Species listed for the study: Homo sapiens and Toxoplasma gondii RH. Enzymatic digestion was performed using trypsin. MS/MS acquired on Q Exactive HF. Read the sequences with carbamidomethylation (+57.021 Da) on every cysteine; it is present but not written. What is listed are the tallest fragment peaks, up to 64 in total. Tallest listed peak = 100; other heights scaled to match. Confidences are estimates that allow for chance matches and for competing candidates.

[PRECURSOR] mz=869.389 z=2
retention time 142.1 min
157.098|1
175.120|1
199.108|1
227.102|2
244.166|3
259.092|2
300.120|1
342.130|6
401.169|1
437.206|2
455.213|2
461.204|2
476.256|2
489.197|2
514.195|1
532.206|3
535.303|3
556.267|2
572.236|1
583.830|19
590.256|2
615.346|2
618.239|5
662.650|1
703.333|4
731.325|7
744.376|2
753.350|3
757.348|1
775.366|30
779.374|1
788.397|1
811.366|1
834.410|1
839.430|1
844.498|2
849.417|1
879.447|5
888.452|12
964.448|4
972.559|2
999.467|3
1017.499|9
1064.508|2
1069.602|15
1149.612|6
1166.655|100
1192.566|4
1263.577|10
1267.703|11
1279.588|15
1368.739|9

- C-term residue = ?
  Lysine (K)

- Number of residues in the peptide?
  The peptide is 15 residues long.

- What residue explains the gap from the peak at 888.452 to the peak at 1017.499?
  Gap 129.047: glutamate (E), residue mass 129.043.

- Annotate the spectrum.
  y2 (244.166), int. PSD (300.120), int. PED (342.130), int. PSDT (401.169), y4 (476.256), int. PEDF (489.197), int. PSDTM (532.206), int. PEDFE (618.239), int. PEDFEL (731.325), y13^2 (753.350), y7-H2O (757.348), y7 (775.366), y8 (888.452), y9-H2O (999.467), y9 (1017.499), y11 (1279.588)

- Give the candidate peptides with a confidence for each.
  TMPEDFELPSDTMPK
ID confidence: 99%